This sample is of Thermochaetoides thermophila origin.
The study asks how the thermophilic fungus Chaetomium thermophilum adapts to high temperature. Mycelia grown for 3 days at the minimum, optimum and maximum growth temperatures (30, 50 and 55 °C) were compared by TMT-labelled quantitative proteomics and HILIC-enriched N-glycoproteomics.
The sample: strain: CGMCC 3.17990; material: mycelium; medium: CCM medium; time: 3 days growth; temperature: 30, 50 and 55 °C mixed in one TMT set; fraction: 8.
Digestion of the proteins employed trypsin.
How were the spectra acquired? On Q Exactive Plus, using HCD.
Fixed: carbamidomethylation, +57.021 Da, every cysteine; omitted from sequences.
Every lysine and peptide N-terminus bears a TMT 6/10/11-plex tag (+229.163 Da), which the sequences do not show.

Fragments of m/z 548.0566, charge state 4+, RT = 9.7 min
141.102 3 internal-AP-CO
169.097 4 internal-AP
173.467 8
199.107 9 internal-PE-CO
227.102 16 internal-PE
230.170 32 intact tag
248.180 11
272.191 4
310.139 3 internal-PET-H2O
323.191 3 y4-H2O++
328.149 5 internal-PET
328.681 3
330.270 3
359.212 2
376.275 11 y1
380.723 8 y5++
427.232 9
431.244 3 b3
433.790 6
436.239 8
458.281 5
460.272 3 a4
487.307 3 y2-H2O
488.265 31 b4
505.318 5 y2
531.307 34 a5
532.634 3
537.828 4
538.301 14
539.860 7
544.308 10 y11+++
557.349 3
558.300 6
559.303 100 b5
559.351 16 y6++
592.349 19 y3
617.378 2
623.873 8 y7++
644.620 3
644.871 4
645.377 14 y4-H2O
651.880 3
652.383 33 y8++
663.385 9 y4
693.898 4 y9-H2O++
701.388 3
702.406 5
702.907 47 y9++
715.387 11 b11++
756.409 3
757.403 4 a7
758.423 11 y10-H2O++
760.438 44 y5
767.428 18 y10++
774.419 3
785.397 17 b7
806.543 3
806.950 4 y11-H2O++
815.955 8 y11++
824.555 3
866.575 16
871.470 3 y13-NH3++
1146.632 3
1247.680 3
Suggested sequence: GGSGAPETGEKPASEK
How sure: 0.99
Other possibilities: -
Elemental formula: C85[13C]12H160N21[15N]3O32
Theoretical neutral mass: 2188.1944 Da
Error: +1.3 ppm
Matched intensity: 79%
Bond coverage: 13 of 15
Protein match: GB1/RHD3-type G domain-containing protein (SEY1, G0RYQ1)
Organism: Chaetomium thermophilum
Neutral mass: 2188.197 Da